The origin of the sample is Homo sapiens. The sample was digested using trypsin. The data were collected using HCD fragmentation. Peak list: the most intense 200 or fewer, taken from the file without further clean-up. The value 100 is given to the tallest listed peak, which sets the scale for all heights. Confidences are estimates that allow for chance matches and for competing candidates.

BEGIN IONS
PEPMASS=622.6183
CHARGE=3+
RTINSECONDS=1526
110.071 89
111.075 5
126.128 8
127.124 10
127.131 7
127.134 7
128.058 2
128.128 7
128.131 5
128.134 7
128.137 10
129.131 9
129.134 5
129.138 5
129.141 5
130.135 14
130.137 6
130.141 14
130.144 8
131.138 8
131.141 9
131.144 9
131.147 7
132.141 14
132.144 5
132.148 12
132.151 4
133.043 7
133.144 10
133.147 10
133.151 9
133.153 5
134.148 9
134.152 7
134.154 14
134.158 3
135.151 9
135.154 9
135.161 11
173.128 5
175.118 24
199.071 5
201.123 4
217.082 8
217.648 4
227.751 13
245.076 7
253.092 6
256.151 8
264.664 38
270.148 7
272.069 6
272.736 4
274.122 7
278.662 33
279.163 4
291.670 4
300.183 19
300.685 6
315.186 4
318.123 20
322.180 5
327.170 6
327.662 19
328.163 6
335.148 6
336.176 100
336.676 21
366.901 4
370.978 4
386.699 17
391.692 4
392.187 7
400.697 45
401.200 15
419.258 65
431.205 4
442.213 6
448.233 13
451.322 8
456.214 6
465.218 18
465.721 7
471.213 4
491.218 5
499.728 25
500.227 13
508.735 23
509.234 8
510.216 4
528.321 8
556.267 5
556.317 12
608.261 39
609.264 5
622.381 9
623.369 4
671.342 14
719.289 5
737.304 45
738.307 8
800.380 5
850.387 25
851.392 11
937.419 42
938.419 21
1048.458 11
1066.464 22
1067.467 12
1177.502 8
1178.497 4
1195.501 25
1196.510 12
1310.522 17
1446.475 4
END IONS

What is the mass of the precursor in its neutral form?
Multiplying (m/z − 1.00728) by 3 gives a neutral mass of 1864.833 Da.

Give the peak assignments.
mz,ion
175.118,y1 +R
335.148,y2 +C(+57.02)
448.233,y3 +L
608.261,y4 +C(+57.02)
737.304,y5 +E
850.387,y6 +L
937.419,y7 +S
1066.464,y8 +E
1195.501,y9 +E
1310.522,y10 +D
419.258,b1 +(+304.21)-N
556.317,b2 +H
278.662,b2 2+
671.342,b3 +D
336.176,b3 2+
800.380,b4 +E
400.697,b4 2+
465.218,b5 2+ +E
508.735,b6 2+ +S
318.123,y2-NH3
431.205,y3-NH3
719.289,y5-H2O
1048.458,y8-H2O
1177.502,y9-H2O
270.148,b2-NH3 2+
327.170,b3-H2O 2+
327.662,b3-NH3 2+
391.692,b4-H2O 2+
392.187,b4-NH3 2+
456.214,b5-H2O 2+
499.728,b6-H2O 2+
556.267,b7-H2O 2+
528.321,a2
173.128,internal-SL-CO
199.071,internal-ES-H2O
201.123,internal-SL
217.082,internal-ES
245.076,internal-DE
253.092,internal-HD
274.122,internal-C(+57.02)L
110.071,H immonium
133.043,C(cam) immonium
126.128,tag reporter
127.124,tag reporter
127.131,tag reporter
127.134,tag reporter
128.128,tag reporter
128.131,tag reporter
128.134,tag reporter
128.137,tag reporter
129.131,tag reporter
129.134,tag reporter
129.138,tag reporter
129.141,tag reporter
130.135,tag reporter
130.137,tag reporter
130.141,tag reporter
130.144,tag reporter
131.138,tag reporter
131.141,tag reporter
131.144,tag reporter
131.147,tag reporter
132.141,tag reporter
132.144,tag reporter
132.148,tag reporter
132.151,tag reporter
133.144,tag reporter
133.147,tag reporter
133.151,tag reporter
133.153,tag reporter
134.148,tag reporter
134.152,tag reporter
134.154,tag reporter
134.158,tag reporter
135.151,tag reporter
135.154,tag reporter
135.161,tag reporter
111.075,H immonium 13C
279.163,b2 2+ 13C
328.163,b3-NH3 2+ 13C
336.676,b3 2+ 13C
401.200,b4 2+ 13C
465.721,b5 2+ 13C
500.227,b6-H2O 2+ 13C
509.234,b6 2+ 13C
609.264,y4 13C
738.307,y5 13C
851.392,y6 13C
938.419,y7 13C
1067.467,y8 13C
1178.497,y9-H2O 13C
1196.510,y9 13C

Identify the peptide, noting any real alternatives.
(+304.21)-NHDEESLEC(+57.02)LC(+57.02)R
Reliability: almost certain